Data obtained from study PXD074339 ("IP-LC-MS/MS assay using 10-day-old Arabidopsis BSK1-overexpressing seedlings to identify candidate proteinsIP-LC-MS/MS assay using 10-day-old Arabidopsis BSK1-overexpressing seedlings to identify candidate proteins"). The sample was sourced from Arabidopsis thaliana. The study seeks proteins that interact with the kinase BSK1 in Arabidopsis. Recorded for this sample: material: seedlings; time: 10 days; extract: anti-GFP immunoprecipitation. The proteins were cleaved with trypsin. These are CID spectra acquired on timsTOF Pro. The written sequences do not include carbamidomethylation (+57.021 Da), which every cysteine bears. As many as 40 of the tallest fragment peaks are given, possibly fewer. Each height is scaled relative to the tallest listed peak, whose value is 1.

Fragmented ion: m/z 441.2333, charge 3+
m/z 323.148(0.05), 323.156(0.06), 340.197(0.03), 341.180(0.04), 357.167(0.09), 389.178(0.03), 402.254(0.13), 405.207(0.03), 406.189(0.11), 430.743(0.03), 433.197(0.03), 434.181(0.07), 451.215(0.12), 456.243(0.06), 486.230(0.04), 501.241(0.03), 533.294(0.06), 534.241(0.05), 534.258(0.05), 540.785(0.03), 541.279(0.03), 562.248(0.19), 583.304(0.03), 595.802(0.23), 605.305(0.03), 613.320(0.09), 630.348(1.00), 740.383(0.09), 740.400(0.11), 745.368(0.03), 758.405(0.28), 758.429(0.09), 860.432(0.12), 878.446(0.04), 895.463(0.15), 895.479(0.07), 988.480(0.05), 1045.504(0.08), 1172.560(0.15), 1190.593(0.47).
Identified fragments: 402.254 y3 | 533.294 y4 | 630.348 y5 | 758.405 y6 | 895.463 y7 | 540.785 y9++ | 613.320 y5-NH3 | 878.446 y7-NH3 | 323.148 internal-GQH
Proposed peptide: LQGQHQPMQVR
Confidence: 99%
Also possible: none found
Calculated monoisotopic mass: 1320.6721 Da
Mass error: +4.5 ppm
Share of listed intensity explained: 41%